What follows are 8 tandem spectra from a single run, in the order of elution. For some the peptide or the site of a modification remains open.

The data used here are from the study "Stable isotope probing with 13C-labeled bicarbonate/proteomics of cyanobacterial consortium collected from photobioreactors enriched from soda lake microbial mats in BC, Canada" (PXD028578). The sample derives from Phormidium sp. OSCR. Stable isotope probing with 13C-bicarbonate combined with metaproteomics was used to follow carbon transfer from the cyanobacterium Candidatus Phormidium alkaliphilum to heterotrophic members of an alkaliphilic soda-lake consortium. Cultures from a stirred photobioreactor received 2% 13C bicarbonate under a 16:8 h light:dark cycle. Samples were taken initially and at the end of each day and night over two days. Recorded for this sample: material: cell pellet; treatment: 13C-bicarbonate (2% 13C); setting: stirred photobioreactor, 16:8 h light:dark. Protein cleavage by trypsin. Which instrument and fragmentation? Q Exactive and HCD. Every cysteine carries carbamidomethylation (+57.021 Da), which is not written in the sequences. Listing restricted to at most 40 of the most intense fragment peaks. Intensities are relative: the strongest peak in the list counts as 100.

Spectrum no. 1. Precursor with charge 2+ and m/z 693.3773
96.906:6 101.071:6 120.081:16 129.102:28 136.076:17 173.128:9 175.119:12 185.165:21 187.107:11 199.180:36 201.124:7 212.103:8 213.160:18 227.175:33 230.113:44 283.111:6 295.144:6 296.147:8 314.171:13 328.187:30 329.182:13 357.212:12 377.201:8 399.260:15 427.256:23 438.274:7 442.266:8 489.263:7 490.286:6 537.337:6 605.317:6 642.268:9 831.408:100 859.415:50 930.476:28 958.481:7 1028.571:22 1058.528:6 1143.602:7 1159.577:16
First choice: no confident match
Neutral mass: 1384.740 Da

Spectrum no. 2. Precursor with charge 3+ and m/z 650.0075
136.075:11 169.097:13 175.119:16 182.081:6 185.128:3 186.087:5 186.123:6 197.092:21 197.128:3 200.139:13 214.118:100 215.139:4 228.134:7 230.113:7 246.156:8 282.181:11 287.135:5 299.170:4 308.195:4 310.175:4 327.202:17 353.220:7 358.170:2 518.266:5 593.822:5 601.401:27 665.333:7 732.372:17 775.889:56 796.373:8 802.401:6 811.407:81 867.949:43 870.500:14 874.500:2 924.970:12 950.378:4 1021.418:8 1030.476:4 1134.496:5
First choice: none found
Neutral mass: 1947.001 Da

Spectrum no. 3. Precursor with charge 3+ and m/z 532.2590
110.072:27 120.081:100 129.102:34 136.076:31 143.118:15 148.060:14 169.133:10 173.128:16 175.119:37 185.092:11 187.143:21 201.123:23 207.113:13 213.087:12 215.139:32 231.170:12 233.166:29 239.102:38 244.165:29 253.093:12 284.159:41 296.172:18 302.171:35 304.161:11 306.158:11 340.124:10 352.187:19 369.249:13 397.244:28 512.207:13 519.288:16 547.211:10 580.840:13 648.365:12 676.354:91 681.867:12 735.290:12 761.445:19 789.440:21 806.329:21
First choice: RIWYGIATSHDFE 0.80
Neutral mass: 1593.755 Da
Assignments:
110.072 27 imm H
120.081 100 imm F
129.102 34 ?
136.076 31 imm Y
143.118 15 ?
148.060 14 y1
169.133 10 ?
173.128 16 ?
175.119 37 ?
185.092 11 ?
187.143 21 ?
201.123 23 ?
207.113 13 ?
213.087 12 ?
215.139 32 ?
231.170 12 ?
233.166 29 ?
239.102 38 ?
244.165 29 ?
253.093 12 ?
284.159 41 ?
296.172 18 ?
302.171 35 ?
304.161 11 ?
306.158 11 ?
340.124 10 int. SHD
352.187 19 ?
369.249 13 ?
397.244 28 ?
512.207 13 ?
519.288 16 ?
547.211 10 y4
580.840 13 ?
648.365 12 ?
676.354 91 b5
681.867 12 ?
735.290 12 y6
761.445 19 a6
789.440 21 b6
806.329 21 y7

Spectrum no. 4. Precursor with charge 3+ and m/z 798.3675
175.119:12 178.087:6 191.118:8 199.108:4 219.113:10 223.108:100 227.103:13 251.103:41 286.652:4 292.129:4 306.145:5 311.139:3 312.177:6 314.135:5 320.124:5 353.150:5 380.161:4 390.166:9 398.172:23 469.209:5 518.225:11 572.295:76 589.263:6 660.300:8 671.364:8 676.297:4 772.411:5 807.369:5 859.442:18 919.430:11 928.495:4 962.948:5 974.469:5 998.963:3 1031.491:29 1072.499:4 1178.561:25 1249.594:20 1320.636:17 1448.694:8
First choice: no reliable match
Neutral mass: 2392.081 Da

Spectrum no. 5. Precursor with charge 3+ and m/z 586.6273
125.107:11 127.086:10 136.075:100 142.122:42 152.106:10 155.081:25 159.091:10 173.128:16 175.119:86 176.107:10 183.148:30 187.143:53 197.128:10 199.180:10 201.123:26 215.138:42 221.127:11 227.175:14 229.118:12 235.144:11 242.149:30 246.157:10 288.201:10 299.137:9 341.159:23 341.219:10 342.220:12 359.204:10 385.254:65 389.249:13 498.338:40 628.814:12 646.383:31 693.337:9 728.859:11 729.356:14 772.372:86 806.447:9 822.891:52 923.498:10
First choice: LTSAESLLCDGSITLR with a sodium ion in place of a proton (+21.982 Da); the site is not settled 0.90
Neutral mass: 1756.860 Da
Assignments:
125.107 11 ?
127.086 10 ?
136.075 100 ?
142.122 42 ?
152.106 10 ?
155.081 25 ?
159.091 10 ?
173.128 16 int. SL-CO
175.119 86 y1
176.107 10 ?
183.148 30 ?
187.143 53 a2
197.128 10 b2-H2O
199.180 10 int. LL-CO
201.123 26 int. SL
215.138 42 b2
221.127 11 ?
227.175 14 int. LL
229.118 12 ?
235.144 11 ?
242.149 30 ?
246.157 10 ?
288.201 10 y2
299.137 9 ?
341.159 23 ?
341.219 10 ?
342.220 12 ?
359.204 10 ?
385.254 65 ?
389.249 13 y3
498.338 40 ?
628.814 12 y11++
646.383 31 y6
693.337 9 y12++
728.859 11 y13++
729.356 14 y13++ isotope
772.372 86 y14++
806.447 9 ?
822.891 52 y15++
923.498 10 ?

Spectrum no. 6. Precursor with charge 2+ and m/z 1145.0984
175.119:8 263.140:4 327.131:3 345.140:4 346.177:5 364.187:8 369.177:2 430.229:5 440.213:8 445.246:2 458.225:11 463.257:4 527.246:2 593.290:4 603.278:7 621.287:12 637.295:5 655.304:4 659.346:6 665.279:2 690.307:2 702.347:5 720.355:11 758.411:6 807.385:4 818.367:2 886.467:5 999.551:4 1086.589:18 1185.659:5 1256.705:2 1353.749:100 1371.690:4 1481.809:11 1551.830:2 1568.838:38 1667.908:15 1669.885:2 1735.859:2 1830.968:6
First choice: AADSLYVSQPAVSLQVQNLER at M+1 0.99
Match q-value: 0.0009
Neutral mass: 2288.182 Da (M+1 peak)
Assignments:
175.119 8 y1
263.140 4 int. YV
327.131 3 b4-H2O
345.140 4 b4
346.177 5 int. SLY-H2O
364.187 8 int. SLY
369.177 2 ?
430.229 5 a5
440.213 8 b5-H2O
445.246 2 ?
458.225 11 b5
463.257 4 int. SLYV
527.246 2 ?
593.290 4 a6
603.278 7 b6-H2O
621.287 12 b6
637.295 5 ?
655.304 4 ?
659.346 6 y5
665.279 2 ?
690.307 2 ?
702.347 5 b7-H2O
720.355 11 b7
758.411 6 y6
807.385 4 b8
818.367 2 ?
886.467 5 y7
999.551 4 y8
1086.589 18 y9
1185.659 5 y10
1256.705 2 y11
1353.749 100 y12
1371.690 4 ?
1481.809 11 y13
1551.830 2 ?
1568.838 38 y14
1667.908 15 y15
1669.885 2 ?
1735.859 2 ?
1830.968 6 y16

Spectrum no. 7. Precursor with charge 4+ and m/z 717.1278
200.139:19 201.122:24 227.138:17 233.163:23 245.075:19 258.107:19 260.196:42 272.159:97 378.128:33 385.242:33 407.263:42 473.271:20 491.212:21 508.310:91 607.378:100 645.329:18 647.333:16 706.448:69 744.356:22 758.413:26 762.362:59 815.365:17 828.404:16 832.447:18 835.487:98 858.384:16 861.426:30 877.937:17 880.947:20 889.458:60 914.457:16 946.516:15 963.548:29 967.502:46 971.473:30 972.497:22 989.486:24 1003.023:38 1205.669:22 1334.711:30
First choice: unknown
Neutral mass: 2864.482 Da

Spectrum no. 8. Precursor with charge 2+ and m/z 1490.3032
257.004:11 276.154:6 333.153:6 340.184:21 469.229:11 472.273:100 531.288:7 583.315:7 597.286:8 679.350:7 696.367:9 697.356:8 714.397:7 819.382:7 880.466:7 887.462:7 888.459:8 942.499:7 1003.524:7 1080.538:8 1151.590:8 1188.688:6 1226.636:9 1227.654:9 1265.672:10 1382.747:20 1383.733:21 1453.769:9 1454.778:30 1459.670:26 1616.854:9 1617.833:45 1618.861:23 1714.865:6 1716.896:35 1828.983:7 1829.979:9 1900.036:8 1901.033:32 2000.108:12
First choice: SSPLPLEEQVAIVYAGVNGLLDEIPVEK 0.90
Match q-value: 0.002
Neutral mass: 2978.592 Da
Assignments:
257.004 11 ?
276.154 6 y2
333.153 6 ?
340.184 21 int. PLE
469.229 11 int. PLEE
472.273 100 y4
531.288 7 ?
583.315 7 ?
597.286 8 int. PLEEQ
679.350 7 ?
696.367 9 ?
697.356 8 ?
714.397 7 y6
819.382 7 ?
880.466 7 ?
887.462 7 ?
888.459 8 ?
942.499 7 y8
1003.524 7 ?
1080.538 8 b10
1151.590 8 b11
1188.688 6 ?
1226.636 9 y11
1227.654 9 ?
1265.672 10 ?
1382.747 20 y13
1383.733 21 ?
1453.769 9 y14
1454.778 30 ?
1459.670 26 ?
1616.854 9 y15
1617.833 45 ?
1618.861 23 ?
1714.865 6 ?
1716.896 35 ?
1828.983 7 y17
1829.979 9 y17 isotope
1900.036 8 y18
1901.033 32 ?
2000.108 12 ?